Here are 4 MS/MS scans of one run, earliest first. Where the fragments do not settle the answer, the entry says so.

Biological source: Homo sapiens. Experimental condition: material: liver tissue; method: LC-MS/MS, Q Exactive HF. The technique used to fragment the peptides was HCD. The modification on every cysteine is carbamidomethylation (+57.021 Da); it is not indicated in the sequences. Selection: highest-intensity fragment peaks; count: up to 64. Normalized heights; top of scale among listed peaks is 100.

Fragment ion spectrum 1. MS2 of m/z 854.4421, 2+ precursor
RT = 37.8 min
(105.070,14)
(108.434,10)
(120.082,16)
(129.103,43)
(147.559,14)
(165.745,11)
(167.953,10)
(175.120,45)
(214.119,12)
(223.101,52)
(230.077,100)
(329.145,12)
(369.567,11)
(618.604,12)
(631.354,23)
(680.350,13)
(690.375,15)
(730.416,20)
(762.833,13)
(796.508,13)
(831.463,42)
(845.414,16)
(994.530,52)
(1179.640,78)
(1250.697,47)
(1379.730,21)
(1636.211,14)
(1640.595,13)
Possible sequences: {"N(+0.98)NVEAGKYTVGLGQTR": "55%", "NN(+0.98)VEAGKYTVGLGQTR": "35%"}
Observed mass: 1706.870 Da
Annotated peaks (best match): y1 175.120 | y6 631.354 | y7 730.416 | y8 831.463 | y9 994.530 | y11 1179.640 | y12 1250.697 | y13 1379.730 | y13^2 690.375 | b2 230.077 | b3 329.145 | internal NV 214.119

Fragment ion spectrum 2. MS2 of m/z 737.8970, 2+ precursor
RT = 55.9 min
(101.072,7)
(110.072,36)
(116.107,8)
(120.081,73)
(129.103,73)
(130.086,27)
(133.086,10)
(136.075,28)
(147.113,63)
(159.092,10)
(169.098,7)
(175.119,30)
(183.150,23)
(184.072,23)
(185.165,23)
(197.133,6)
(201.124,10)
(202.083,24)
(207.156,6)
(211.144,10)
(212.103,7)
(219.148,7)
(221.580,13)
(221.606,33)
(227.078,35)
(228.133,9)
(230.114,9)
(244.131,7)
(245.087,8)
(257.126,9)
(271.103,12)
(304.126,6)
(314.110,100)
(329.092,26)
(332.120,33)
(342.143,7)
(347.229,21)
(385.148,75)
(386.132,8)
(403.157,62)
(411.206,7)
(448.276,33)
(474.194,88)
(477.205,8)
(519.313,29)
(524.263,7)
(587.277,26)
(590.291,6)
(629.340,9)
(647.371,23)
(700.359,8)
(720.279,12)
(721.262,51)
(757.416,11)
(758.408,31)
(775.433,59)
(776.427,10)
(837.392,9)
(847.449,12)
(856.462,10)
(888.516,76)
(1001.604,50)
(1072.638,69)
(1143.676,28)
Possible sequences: {"(+43.01)-SNSAALIQQATTVK": "99%"}
Formula: C61H107N19O23
Observed mass: 1473.779 Da
Annotated peaks: y1 147.113 | y3 347.229 | y4 448.276 | y5 519.313 | y6 647.371 | y7 775.433 | y8 888.516 | y9 1001.604 | y10 1072.638 | y11 1143.676 | b2 245.087 | b3 332.120 | b4 403.157 | b5 474.194 | b6 587.277 | b7 700.359 | y1-H2O 129.103 | y1-NH3 130.086 | y7-H2O 757.416 | y7-NH3 758.408 | b2-H2O 227.078 | b3-H2O 314.110 | b4-H2O 385.148 | b4-NH3 386.132 | a3 304.126 | internal NS-H2O 184.072 | internal TV 201.124 | internal NS 202.083 | internal SAA-H2O 212.103 | internal SAA 230.114 | internal QQ 257.126 | imm(Q) 101.072

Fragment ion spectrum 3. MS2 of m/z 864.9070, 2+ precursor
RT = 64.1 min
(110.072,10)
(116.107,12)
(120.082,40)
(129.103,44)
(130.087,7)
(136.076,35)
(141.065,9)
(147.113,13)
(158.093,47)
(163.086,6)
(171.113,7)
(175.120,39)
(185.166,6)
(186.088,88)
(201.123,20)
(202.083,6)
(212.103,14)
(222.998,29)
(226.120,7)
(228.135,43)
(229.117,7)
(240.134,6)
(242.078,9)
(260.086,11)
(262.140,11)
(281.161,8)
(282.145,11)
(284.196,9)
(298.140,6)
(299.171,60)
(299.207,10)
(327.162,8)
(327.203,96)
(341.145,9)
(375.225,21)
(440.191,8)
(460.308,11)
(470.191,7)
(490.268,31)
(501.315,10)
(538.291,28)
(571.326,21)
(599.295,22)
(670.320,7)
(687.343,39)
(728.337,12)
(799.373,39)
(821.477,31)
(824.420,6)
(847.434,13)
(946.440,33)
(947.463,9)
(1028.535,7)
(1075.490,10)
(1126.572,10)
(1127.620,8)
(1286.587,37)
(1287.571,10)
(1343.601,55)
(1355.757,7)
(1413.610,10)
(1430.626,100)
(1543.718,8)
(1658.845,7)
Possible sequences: {"NAISGPNEFAEFYNR": "99%"}
Formula: C77H109N21O25
Observed mass: 1727.799 Da
Annotated peaks: y1 175.120 | y4 599.295 | y5 728.337 | y6 799.373 | y7 946.440 | y8 1075.490 | y10 1286.587 | y11 1343.601 | y12 1430.626 | y13 1543.718 | b2 186.088 | b3 299.171 | y12-NH3 1413.610 | b3-H2O 281.161 | b3-NH3 282.145 | a2 158.093 | internal IS 201.123 | internal PN 212.103 | internal PNE 341.145 | imm(F) 120.082 | imm(Y) 136.076

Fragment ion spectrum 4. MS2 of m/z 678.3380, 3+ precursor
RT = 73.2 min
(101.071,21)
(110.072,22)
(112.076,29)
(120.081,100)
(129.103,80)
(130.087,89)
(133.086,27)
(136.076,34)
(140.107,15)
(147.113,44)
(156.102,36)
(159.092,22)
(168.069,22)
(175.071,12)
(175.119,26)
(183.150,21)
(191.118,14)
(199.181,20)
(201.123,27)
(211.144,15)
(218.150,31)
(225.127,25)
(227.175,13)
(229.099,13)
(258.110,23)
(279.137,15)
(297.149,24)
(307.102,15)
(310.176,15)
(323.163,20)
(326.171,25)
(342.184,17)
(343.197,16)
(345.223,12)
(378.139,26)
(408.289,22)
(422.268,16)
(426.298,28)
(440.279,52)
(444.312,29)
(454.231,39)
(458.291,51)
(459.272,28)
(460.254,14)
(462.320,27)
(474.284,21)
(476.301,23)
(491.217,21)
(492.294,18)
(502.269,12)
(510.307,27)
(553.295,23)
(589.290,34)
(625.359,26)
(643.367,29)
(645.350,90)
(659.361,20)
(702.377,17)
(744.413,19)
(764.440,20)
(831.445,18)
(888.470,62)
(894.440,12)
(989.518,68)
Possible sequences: {"SSTSQPLDQ(+0.98)VTGSVWNLGR": "60%", "SSTSQPLDQVTGSVWNLGR picked at isotope +1": "20%", "SSTSQ(+0.98)PLDQVTGSVWNLGR": "15%"}
Observed mass: 2031.992 Da
Annotated peaks (best match): y1 175.119 | y3 345.223 | y4 459.272 | y5 645.350 | y6 744.413 | y7 831.445 | y8 888.470 | y9 989.518 | b2 175.071 | b5 491.217 | b3-H2O 258.110 | internal PLD 326.171 | internal QPLD 454.231 | imm(Q) 101.071 | imm(W) 159.092